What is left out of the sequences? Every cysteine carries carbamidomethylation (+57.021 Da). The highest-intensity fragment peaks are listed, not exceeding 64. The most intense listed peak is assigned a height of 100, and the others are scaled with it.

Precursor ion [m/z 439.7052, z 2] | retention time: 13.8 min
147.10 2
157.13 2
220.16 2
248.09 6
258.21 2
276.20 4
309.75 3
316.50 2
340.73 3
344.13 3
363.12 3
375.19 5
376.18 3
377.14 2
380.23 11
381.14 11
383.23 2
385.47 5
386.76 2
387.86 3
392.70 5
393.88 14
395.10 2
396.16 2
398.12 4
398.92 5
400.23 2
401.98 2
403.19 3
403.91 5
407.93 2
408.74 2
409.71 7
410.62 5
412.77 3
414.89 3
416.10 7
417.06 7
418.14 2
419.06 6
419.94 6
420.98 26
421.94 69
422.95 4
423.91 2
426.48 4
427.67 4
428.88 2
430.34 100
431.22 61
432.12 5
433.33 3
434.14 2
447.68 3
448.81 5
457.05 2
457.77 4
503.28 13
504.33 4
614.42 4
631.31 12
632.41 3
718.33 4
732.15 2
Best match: CSQGAVEK
Reliability: 0.99
Modified residues: only the fixed ones; Molecular formula: C34H59N11O14S; Monoisotopic mass: 877.3964 Da; Matched intensity: 32%; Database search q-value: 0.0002; Precursor neutral mass: 877.396 Da; Residues the ladder does not order: G4-A5
Peak labels:
147.10 2 y1
157.13 2 ?
220.16 2 a2
248.09 6 b2
258.21 2 ?
276.20 4 y2
309.75 3 ?
316.50 2 ?
340.73 3 ?
344.13 3 ?
363.12 3 ?
375.19 5 y3
376.18 3 ?
377.14 2 ?
380.23 11 ?
381.14 11 ?
383.23 2 ?
385.47 5 ?
386.76 2 ?
387.86 3 ?
392.70 5 ?
393.88 14 ?
395.10 2 ?
396.16 2 ?
398.12 4 ?
398.92 5 ?
400.23 2 ?
401.98 2 ?
403.19 3 ?
403.91 5 ?
407.93 2 ?
408.74 2 ?
409.71 7 ?
410.62 5 ?
412.77 3 ?
414.89 3 ?
416.10 7 b4-NH3
417.06 7 ?
418.14 2 ?
419.06 6 ?
419.94 6 ?
420.98 26 ?
421.94 69 ?
422.95 4 ?
423.91 2 ?
426.48 4 ?
427.67 4 ?
428.88 2 ?
430.34 100 precursor-H2O++
431.22 61 ?
432.12 5 ?
433.33 3 ?
434.14 2 ?
447.68 3 ?
448.81 5 ?
457.05 2 ?
457.77 4 ?
503.28 13 y5
504.33 4 ?
614.42 4 ?
631.31 12 y6
632.41 3 y6 isotope
718.33 4 y7
732.15 2 b7

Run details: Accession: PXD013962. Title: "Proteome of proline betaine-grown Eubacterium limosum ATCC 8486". Species of origin: Eubacterium limosum. The sample: strain: ATCC 8486; material: cells; medium: defined medium with 50 mM proline betaine; treatment: growth substrate proline betaine. Proteins were digested with trypsin. Data were collected on Orbitrap Fusion. Fragment tolerance: 0.5 m/z.